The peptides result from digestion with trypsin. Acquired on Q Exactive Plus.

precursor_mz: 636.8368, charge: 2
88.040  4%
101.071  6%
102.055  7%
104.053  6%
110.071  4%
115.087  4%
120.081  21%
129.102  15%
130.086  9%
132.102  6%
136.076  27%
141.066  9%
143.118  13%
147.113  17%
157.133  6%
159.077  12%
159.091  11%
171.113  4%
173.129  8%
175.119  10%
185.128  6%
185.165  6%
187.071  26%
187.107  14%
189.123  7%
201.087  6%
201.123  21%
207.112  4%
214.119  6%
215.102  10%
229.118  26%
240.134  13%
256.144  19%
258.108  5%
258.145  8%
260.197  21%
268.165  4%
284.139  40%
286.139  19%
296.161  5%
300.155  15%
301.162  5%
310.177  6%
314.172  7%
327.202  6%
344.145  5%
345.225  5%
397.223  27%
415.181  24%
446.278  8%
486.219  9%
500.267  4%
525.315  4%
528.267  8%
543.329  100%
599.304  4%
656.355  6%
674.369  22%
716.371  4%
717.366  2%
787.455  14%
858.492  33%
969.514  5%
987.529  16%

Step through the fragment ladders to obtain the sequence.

At charge 2+, a precursor m/z of 636.8368 gives a neutral mass of 1271.659 Da.

Stepping through the y ions from the C-terminus, beginning from water plus a proton (19.018):
y1 147.113: +128.095 = K
y2 260.197: +113.084 = L/I
y3 446.278: +186.081 = W
y4 543.329: +97.051 = P
y5 674.369: +131.040 = M
y6 787.455: +113.086 = L/I
y7 858.492: +71.037 = A
y8 987.529: +129.037 = E
The gap from the last y ion to the whole peptide (MH+) is 285.14, which corresponds to perhaps E + R, or V + W (order unknown)

The b series goes from the N-terminus, and its starting value is a proton (1.007):
b(n) 187.071: +186.064 = perhaps W, or A + D, or E + G (order unknown)
b(n) 286.139: +99.068 = V
b(n) 415.181: +129.042 = E
b(n) 486.219: +71.038 = A
b(n) 599.304: +113.085 = L/I

Combined: [186.064]VEALMPWLK. These steps give only the mass of each gap. Any L could be I.

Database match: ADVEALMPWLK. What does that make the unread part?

186.064: AD, 186.064 by calculation
Its calculated mass is 1271.658 Da, and the precursor gives 1271.659.

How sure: firm, 99%
Fragment assignments:
m/z 88.040: immonium D
m/z 102.055: immonium E
m/z 104.053: immonium M
m/z 129.102: y1-H2O
m/z 130.086: y1-NH3
m/z 147.113: y1
m/z 157.133: int AL-CO
m/z 159.077: a2
m/z 159.091: immonium W
m/z 185.128: int AL
m/z 187.071: b2
m/z 187.107: int DV-CO
m/z 201.087: int EA
m/z 201.123: int VE-CO
m/z 215.102: int DV
m/z 229.118: int VE
m/z 256.144: int PW-CO
m/z 258.145: a3
m/z 260.197: y2
m/z 284.139: int PW
m/z 286.139: b3
m/z 296.161: int EAL-H2O
m/z 300.155: int VEA
m/z 314.172: int EAL
m/z 344.145: int DVE
m/z 397.223: int PWL
m/z 415.181: b4
m/z 446.278: y3
m/z 486.219: b5
m/z 525.315: y4-H2O
m/z 528.267: int LMPW
m/z 543.329: y4
m/z 599.304: b6
m/z 674.369: y5
m/z 787.455: y6
m/z 858.492: y7
m/z 969.514: y8-H2O
m/z 987.529: y8